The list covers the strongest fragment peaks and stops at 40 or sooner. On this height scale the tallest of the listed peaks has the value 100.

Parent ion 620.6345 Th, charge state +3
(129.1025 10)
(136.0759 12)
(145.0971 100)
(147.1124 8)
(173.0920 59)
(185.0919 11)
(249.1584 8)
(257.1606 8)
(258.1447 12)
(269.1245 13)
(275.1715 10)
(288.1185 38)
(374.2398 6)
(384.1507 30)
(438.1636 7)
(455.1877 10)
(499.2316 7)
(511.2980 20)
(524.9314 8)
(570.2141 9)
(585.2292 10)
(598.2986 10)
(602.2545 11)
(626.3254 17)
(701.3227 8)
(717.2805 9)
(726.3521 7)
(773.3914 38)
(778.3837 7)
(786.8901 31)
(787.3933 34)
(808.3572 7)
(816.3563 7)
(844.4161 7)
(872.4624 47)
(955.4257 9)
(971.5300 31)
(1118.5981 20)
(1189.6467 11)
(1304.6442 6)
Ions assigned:
ion	m/z
a_2	145.0971
b_2	173.0920
y_7	872.4624
b_3	288.1185
y_6	773.3914
y_14++ M+1	787.3933
y_14++	786.8901
y_8	971.5300
internal-DPGN	384.1507
y_9	1118.5981
y_4	511.2980
y_5	626.3254
internal-PGN	269.1245
y_2-NH3	258.1447
internal-PGNDAF	602.2545
y_2	275.1715
internal-PGNDA	455.1877
y_1-H2O	129.1025
y_1	147.1124
y_14+++	524.9314
y_2-H2O	257.1606
internal-VFDH	499.2316
y_14-NH3++	778.3837
y_3	374.2398
Assignment: TADPGNDAFVVFDHVQK
Probability: 99%
Also possible: none close
Molecular formula: C83H122N22O27
Explained intensity: 81%
Backbone bonds with an ion: 11 of 16
Source protein: Spermidine/putrescine import ATP-binding protein PotA (potA, A1B401)
Protein positions: 2-18
Taxon: Paracoccus denitrificans
Precursor neutral mass: 1858.882 Da

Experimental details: Sample species: Paracoccus denitrificans SD1. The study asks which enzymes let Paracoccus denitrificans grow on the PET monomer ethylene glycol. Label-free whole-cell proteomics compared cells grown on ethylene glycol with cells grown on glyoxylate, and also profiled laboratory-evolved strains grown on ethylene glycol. Experimental condition: material: cells. Cleavage enzyme: trypsin. Acquisition details: instrument Orbitrap Exploris 480, fragmentation HCD.